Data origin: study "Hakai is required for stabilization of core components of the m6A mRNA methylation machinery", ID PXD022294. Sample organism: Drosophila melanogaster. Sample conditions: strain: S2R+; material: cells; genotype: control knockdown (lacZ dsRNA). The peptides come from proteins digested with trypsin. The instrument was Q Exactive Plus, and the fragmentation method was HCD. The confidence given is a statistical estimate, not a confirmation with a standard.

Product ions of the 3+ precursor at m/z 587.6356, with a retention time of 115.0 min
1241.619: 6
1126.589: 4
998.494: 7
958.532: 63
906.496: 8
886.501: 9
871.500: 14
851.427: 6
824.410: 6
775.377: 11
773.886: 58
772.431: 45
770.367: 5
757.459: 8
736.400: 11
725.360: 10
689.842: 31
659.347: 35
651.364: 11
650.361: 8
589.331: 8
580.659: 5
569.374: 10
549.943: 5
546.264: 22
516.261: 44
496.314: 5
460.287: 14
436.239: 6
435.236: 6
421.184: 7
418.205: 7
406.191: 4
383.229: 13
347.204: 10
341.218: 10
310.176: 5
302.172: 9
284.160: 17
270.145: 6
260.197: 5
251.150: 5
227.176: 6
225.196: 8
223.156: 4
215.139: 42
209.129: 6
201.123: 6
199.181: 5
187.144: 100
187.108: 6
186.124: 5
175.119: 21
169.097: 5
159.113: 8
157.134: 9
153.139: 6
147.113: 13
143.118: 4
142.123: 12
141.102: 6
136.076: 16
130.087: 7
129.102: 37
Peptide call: ITPAHDKFDFELATR - 99%
Modifications: none
Molecular formula: C80H121N21O24
Error: -2.5 ppm
Bond coverage: 13 of 14
Protein match: valine--tRNA ligase (ValRS-m, Q9VSR7)
Measured neutral mass: 1759.885 Da
Fragment annotation:
1241.619: 6 "y10"
1126.589: 4 "y9"
998.494: 7 "y8"
958.532: 63 "?"
906.496: 8 "?"
886.501: 9 "?"
871.500: 14 "?"
851.427: 6 "y7"
824.410: 6 "y14++"
775.377: 11 "?"
773.886: 58 "y13++"
772.431: 45 "?"
770.367: 5 "?"
757.459: 8 "?"
736.400: 11 "y6"
725.360: 10 "y12++"
689.842: 31 "y11++"
659.347: 35 "?"
651.364: 11 "?"
650.361: 8 "?"
589.331: 8 "y5"
580.659: 5 "?"
569.374: 10 "?"
549.943: 5 "y14+++"
546.264: 22 "?"
516.261: 44 "y13+++"
496.314: 5 "?"
460.287: 14 "y4"
436.239: 6 "?"
435.236: 6 "?"
421.184: 7 "internal PAHD"
418.205: 7 "?"
406.191: 4 "?"
383.229: 13 "b4"
347.204: 10 "y3"
341.218: 10 "?"
310.176: 5 "?"
302.172: 9 "?"
284.160: 17 "?"
270.145: 6 "internal TPA"
260.197: 5 "?"
251.150: 5 "?"
227.176: 6 "?"
225.196: 8 "?"
223.156: 4 "?"
215.139: 42 "b2"
209.129: 6 "?"
201.123: 6 "?"
199.181: 5 "?"
187.144: 100 "a2"
187.108: 6 "?"
186.124: 5 "?"
175.119: 21 "y1"
169.097: 5 "?"
159.113: 8 "?"
157.134: 9 "?"
153.139: 6 "?"
147.113: 13 "?"
143.118: 4 "?"
142.123: 12 "?"
141.102: 6 "?"
136.076: 16 "?"
130.087: 7 "?"
129.102: 37 "?"